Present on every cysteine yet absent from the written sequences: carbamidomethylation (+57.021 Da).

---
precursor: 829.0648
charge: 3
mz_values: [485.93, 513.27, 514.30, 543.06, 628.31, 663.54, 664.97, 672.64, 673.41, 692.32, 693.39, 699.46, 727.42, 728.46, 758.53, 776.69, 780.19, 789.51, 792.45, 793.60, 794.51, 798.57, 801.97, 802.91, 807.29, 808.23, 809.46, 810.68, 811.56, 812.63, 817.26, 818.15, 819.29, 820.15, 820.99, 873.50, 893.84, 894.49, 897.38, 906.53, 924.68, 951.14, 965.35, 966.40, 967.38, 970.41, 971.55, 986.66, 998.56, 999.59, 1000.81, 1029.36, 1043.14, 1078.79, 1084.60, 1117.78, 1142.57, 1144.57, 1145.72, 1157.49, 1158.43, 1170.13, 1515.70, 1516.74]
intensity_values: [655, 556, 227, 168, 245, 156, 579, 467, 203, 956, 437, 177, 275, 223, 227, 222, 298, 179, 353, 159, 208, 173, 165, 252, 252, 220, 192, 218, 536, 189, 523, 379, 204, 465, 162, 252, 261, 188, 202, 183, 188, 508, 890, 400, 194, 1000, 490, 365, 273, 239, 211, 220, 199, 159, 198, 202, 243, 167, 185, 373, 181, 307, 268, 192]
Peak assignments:
485.93: y9²⁺
543.06: y10²⁺
664.97: y12²⁺
692.32: b13-H2O²⁺
699.46: b7
807.29: b15²⁺
873.50: y8
893.84: y16²⁺
951.14: y17²⁺
970.41: y9
971.55: y9 13C
986.66: y18²⁺
1029.36: b10
1043.14: y19²⁺
1078.79: y20²⁺
1084.60: y10
1157.49: b11
1158.43: b11 13C
1170.13: b22²⁺
1515.70: b14
1516.74: b14 13C
Peptide: EAEALANSENQPFNPPTDSNLVK
Certainty: secure
Lower-ranked matches: nothing close
Mods: none
Formula: C106H165N29O40
Precursor error: -1.7 ppm
Share of listed intensity explained: 40%
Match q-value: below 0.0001
Order not fixed by the main ion series: E1-E3, S8-N10, P12-F13, P16-V22

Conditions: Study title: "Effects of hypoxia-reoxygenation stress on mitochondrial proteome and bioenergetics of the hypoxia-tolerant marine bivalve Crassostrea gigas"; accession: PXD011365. The sample was taken from Magallana gigas. Conditions of this sample: material: gill mitochondria; extract: phosphoprotein-enriched mitochondrial proteins. Peptides were generated by digestion with trypsin. MS2 resolution: low (0.5 m/z tolerance).